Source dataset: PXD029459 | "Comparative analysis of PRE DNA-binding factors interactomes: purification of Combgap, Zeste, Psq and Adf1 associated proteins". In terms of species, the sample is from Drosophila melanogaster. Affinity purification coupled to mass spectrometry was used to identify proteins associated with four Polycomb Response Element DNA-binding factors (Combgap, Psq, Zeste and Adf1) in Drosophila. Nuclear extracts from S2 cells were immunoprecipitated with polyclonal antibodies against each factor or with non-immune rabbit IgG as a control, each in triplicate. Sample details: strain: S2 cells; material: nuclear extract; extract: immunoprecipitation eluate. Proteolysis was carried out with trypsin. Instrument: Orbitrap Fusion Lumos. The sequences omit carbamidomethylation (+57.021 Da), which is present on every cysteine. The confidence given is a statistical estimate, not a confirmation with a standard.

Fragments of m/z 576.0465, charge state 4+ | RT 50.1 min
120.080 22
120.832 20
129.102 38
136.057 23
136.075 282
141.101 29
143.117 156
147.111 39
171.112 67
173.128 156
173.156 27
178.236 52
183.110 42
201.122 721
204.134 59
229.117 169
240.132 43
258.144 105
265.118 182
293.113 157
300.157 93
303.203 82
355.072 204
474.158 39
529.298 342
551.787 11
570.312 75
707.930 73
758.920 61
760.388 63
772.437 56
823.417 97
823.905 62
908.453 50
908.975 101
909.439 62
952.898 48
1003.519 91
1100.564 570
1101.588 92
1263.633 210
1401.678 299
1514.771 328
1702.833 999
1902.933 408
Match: DLAVSLGMLDEEQKKDPEVGK
Conf.: 0.99
Close rivals: none close
PTMs: none
Molecular formula: C98H165N25O36S
Monoisotopic mass: 2300.1570 Da
Precursor error: -0.0 ppm
Backbone bonds with an ion: 13 of 20
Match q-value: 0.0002
Measured neutral mass: 2300.157 Da
Peak identities: 1702.833 y15 | 201.122 a2 | 1902.933 y17 | 529.298 y5 | 1514.771 y13 | 1401.678 b13 | 229.117 b2 | 143.117 internal-AV-CO | 258.144 y7+++ | 823.417 y14++ | 300.157 b3 | 303.203 y3 | 570.312 y10-H2O++ | 171.112 internal-AV | 204.134 y2 | 908.453 y16++ | 147.111 y1 | 129.102 y1-H2O